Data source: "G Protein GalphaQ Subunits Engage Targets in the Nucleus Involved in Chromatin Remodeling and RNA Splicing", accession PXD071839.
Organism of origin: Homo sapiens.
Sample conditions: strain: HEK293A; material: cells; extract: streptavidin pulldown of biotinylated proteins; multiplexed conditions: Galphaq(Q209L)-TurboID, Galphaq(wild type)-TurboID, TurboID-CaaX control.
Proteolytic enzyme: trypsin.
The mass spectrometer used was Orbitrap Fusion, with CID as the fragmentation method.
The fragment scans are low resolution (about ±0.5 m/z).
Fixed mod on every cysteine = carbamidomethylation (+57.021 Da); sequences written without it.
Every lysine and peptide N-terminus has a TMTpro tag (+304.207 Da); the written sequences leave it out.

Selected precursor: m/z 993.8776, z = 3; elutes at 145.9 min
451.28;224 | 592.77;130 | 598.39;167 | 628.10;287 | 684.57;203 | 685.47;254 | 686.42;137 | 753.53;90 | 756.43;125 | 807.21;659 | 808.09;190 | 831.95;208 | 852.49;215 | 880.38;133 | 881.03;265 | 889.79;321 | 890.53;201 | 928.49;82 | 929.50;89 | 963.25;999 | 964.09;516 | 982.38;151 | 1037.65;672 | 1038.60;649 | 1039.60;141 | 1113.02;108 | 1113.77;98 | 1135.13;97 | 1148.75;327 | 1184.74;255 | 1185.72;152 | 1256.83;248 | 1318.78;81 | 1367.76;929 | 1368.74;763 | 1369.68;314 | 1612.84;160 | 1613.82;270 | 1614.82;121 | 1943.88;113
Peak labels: 451.28 y1 +K, 598.39 y2 +F, 685.47 y3 +S, 756.43 y4 +A, 1037.65 y7 +PAL, 1184.74 y8 +F, 1612.84 y12, 807.21 y12 2+, 753.53 b4, 852.49 b5 +V, 628.10 b9 2+, 1367.76 b10 +L, 684.57 b10 2+, 1113.02 b18 2+, 963.25 b15-H2O 2+, 592.77 y8 2+ or b8 2+, 686.42 y3 isotope, 1185.72 y8 isotope, 1368.74 b10 isotope
Interpretation: VTTFVSEDALPETTFPALASFK
Reliability: high
Modified residues: only the fixed ones | Elemental formula: C126[13C]14H217N25[15N]4O41 | Calculated mass: 2978.6138 Da | Explained intensity: 59% | Observed mass: 2978.611 Da